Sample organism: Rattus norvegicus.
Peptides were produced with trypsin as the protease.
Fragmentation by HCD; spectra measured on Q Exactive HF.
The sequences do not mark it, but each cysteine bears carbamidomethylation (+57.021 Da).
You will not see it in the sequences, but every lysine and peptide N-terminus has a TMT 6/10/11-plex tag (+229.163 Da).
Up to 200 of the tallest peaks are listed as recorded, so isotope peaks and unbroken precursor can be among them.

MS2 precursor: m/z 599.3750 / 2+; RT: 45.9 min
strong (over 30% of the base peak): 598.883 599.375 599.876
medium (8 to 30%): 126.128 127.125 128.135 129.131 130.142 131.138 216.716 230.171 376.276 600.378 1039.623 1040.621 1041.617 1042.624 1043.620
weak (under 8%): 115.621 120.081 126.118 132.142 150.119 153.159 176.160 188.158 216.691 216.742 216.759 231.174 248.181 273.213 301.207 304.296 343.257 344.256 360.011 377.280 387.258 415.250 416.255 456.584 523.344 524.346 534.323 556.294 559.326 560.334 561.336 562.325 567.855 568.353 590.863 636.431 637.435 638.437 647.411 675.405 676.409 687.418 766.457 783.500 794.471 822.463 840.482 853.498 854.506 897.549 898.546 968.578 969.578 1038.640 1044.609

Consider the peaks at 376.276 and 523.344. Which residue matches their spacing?
Gap 147.068: phenylalanine (F), residue mass 147.068.

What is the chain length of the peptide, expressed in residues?
A total of 7 residues.

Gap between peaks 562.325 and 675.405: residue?
It works out to 113.080, which fits leucine or isoleucine (L/I) (residue mass 113.084).

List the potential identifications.
AGGFLFK (95%)

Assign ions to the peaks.
120.081,imm(F)
126.118,reporter ion
126.128,reporter ion
127.125,reporter ion
128.135,reporter ion
129.131,reporter ion
130.142,reporter ion
131.138,reporter ion
132.142,reporter ion+i
230.171,whole tag
231.174,whole tag+i
273.213,a1
301.207,b1
376.276,y1
377.280,y1+i
387.258,a3
415.250,b3
416.255,b3+i
523.344,y2
524.346,y2+i
534.323,a4
562.325,b4
590.863,parent-17^2
599.375,parent^2
599.876,parent^2+i
600.378,parent^2+2i
636.431,y3
637.435,y3+i
638.437,y3+2i
647.411,a5
675.405,b5
676.409,b5+i
783.500,y4
822.463,b6
897.549,y6
898.546,y6+i

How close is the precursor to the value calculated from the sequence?
+2.6 ppm, based on a calculated m/z of 599.3734.

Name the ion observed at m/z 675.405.
Identity of m/z 675.405: b5 - the first 5 residues (AGGFL), charge 1+.